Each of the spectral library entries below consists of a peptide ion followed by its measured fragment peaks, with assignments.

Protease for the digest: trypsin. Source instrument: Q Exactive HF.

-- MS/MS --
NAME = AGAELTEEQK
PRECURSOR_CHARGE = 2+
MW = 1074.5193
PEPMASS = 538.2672
m/z|I(rel)|ion
84.045|7|imm. E-H2O
84.081|26|imm. K-NH3
86.097|29|imm. L/I
87.056|4|
101.071|32|a2
102.055|10|imm. E
104.053|16|
115.051|5|
127.087|4|
129.066|66|b2
129.102|46|y1-H2O
130.086|15|y1-NH3
132.081|4|
147.076|3|
147.113|33|y1
155.082|40|
167.056|4|
173.092|20|AE-CO internal
173.128|24|
175.119|13|
187.087|8|
197.128|7|LT-H2O internal
200.103|45|b3
201.069|4|
201.087|30|AE internal
201.122|12|
215.139|8|LT internal
226.119|4|
226.156|6|
231.097|5|TE internal
240.135|5|
243.134|5|EL internal
246.124|32|
257.161|8|y2-H2O
258.109|22|EQ internal
258.145|14|y2-NH3
262.140|9|
266.114|6|
268.166|4|
274.118|18|
275.171|20|y2
284.124|5|
299.062|11|
301.060|12|
301.150|12|a4
311.135|8|b4-H2O
314.169|5|AEL internal
323.173|4|
326.171|5|
329.143|23|b4
353.182|4|
360.140|6|TEE internal
371.191|5|GAEL internal
381.220|8|
384.704|3|
386.204|18|y3-H2O
393.217|13|
393.711|9|
397.210|8|
404.213|14|y3
408.699|3|
414.234|10|a5
416.250|4|
417.036|9|
429.725|5|
430.226|5|
438.242|12|
442.228|4|b5
445.287|8|
465.233|4|y8-H2O^2
473.217|3|
515.247|8|y4-H2O
529.272|7|
529.780|9|
533.258|22|y4
536.283|23|
574.332|8|
584.267|3|
601.284|4|
616.380|3|
634.304|100|y5
675.376|30|
688.325|15|
703.399|17|
729.376|5|y6-H2O
747.388|80|y6
761.430|21|
785.426|5|
786.414|8|
803.437|26|
816.384|16|
831.496|5|
858.422|13|y7-H2O
875.474|5|
876.434|27|y7
901.467|5|
929.464|8|y8-H2O
945.531|3|
947.475|8|y8
1004.488|9|y9
Reliability: 0.99

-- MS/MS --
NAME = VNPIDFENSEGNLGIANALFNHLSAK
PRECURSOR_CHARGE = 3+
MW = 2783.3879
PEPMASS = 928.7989
m/z|I(rel)|ion
197.092|15|b2-NH3
211.144|20|PI internal
214.118|65|b2
218.149|8|y2
221.128|11|
226.118|12|
227.102|13|
229.118|8|ID internal
249.123|12|FE-CO internal
272.171|8|
277.117|15|FE internal
305.182|28|y3
311.172|26|b3
325.186|11|NPI internal
326.170|86|PID internal
327.169|25|
396.260|10|
418.267|15|y4
455.214|15|
473.242|14|PIDF internal
522.256|11|b5-NH3
523.283|9|
554.280|13|
555.327|19|y5
593.321|12|y11^2
602.282|21|PIDFE internal
609.276|8|
611.351|17|
637.290|11|
654.321|10|
669.371|30|y6
672.327|11|
678.374|10|y13^2
686.350|8|b6
700.388|72|
716.326|13|PIDFEN internal
725.358|18|
743.368|17|
768.370|10|
769.345|10|
816.435|66|y7
820.433|10|
821.891|14|
852.419|10|
857.768|18|y24^3
863.453|50|
881.454|9|
885.468|12|
932.393|9|
933.966|11|
939.488|10|
957.489|9|
962.517|32|
968.494|19|
977.487|13|
985.507|20|y19^2
1000.558|42|y9
1006.421|12|
1041.018|9|y20-H2O^2
1041.514|13|y20-NH3^2
1050.033|15|y20^2
1082.557|8|
1086.453|9|
1091.562|24|
1097.570|14|y10-NH3
1103.455|21|
1104.475|11|
1114.600|65|y10
1120.551|11|
1121.572|11|
1123.567|15|y21^2
1124.065|26|y21^2 M+1
1154.467|11|
1168.608|15|y11-NH3
1172.575|15|y22-NH3^2
1181.089|31|
1185.637|100|y11
1196.588|9|
1200.158|17|
1200.640|9|
1216.553|9|
1238.637|17|
1239.626|17|
1256.543|17|
1271.617|9|
1273.560|20|
1277.638|10|y24-NH3^2
1286.144|23|y24^2
1298.721|15|y12
1338.707|12|y13-NH3
1339.693|11|
1340.680|9|
1342.666|9|
1343.654|9|
1355.737|76|y13
1358.726|8|
1387.650|8|
1413.702|9|
1468.829|17|y14
1639.889|16|y16
Reliability: 0.99